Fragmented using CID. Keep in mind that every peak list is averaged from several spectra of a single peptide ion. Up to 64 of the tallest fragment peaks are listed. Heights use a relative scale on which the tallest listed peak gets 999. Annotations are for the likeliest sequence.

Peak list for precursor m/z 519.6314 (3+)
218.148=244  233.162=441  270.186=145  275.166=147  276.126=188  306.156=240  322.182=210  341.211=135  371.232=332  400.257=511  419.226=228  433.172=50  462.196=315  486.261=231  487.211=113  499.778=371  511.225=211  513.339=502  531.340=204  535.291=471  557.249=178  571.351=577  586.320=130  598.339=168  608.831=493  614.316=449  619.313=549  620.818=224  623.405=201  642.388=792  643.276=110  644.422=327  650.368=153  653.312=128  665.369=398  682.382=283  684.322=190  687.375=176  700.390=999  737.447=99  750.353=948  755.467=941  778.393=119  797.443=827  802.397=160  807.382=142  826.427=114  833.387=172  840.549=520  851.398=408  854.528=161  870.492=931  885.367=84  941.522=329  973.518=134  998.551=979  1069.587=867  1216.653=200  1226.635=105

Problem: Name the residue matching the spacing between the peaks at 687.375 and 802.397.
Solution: A difference of 115.022 is observed; it matches aspartate (D), residue mass 115.027.

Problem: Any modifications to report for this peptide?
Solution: No.

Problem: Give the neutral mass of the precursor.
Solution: With 1.00728 as the proton mass, (m/z − 1.00728) × 3 = 1555.872 Da.

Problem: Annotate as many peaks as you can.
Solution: 400.257 y3 | 513.339 y4 | 642.388 y5 | 755.467 y6 | 870.492 y7 | 941.522 y8 | 998.551 y9 | 499.778 y9++ | 1069.587 y10 | 535.291 y10++ | 1216.653 y11 | 608.831 y11++ | 665.369 y12++ | 341.211 b3 | 687.375 b7 | 802.397 b8 | 737.447 y6-H2O | 270.186 internal-IR | 276.126 internal-FAG

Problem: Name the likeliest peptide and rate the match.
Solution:
  NLIFAGADLEIRPK [0.99]